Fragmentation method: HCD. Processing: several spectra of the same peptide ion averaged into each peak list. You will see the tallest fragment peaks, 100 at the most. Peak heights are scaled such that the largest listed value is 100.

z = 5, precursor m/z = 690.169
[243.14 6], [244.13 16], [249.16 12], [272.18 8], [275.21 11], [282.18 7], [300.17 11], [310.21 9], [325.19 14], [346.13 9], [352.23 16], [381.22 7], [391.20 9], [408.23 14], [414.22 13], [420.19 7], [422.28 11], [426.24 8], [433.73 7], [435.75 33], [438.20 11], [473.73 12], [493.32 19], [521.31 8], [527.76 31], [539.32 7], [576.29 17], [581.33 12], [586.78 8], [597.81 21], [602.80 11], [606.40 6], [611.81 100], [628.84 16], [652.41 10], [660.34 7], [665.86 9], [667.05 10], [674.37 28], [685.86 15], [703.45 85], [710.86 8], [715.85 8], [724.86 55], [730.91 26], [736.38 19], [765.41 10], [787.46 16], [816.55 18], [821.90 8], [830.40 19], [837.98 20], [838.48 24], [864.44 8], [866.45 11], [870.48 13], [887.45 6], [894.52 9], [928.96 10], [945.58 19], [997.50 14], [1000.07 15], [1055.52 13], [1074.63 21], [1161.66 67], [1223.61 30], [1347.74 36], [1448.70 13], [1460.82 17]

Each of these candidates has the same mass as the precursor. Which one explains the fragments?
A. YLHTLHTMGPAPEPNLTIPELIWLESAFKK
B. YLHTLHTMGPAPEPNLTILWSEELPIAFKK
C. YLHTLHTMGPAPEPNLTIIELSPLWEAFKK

Option B, YLHTLHTMGPAPEPNLTILWSEELPIAFKK. Count the b and y ions that match: 22 for A, 32 for B and 24 for C.

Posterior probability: 99%
Labelled peaks:
* 243.14 = int EL
* 249.16 = a2
* 272.18 = int LW-28
* 275.21 = y2
* 282.18 = int PIA
* 300.17 = int LW
* 325.19 = int PNL
* 346.13 = int SEE
* 352.23 = y6(2+)
* 414.22 = b3
* 422.28 = y3
* 426.24 = int PNLT
* 433.73 = b7(2+)
* 438.20 = int PEPN
* 493.32 = y4
* 527.76 = b9(2+)
* 539.32 = int PNLTI
* 576.29 = b10(2+)
* 581.33 = y10(2+)
* 602.80 = b11-18(2+)
* 606.40 = y5
* 611.81 = b11(2+)
* 652.41 = int PNLTIL
* 660.34 = b12(2+)
* 665.86 = y11-17(2+)
* 667.05 = y17(3+)
* 674.37 = y11(2+)
* 703.45 = y6
* 715.85 = b13-18(2+)
* 724.86 = b13(2+)
* 730.91 = y12(2+)
* 765.41 = b6
* 787.46 = y13(2+)
* 816.55 = y7
* 821.90 = b15-17(2+)
* 830.40 = b15(2+)
* 837.98 = y14(2+)
* 838.48 = y14(2+) 13C
* 866.45 = b7
* 894.52 = y15(2+)
* 928.96 = b17-17(2+)
* 945.58 = y8
* 997.50 = b8
* 1000.07 = y17(2+)
* 1074.63 = y9
* 1161.66 = y10
* 1347.74 = y11
* 1448.70 = b13
* 1460.82 = y12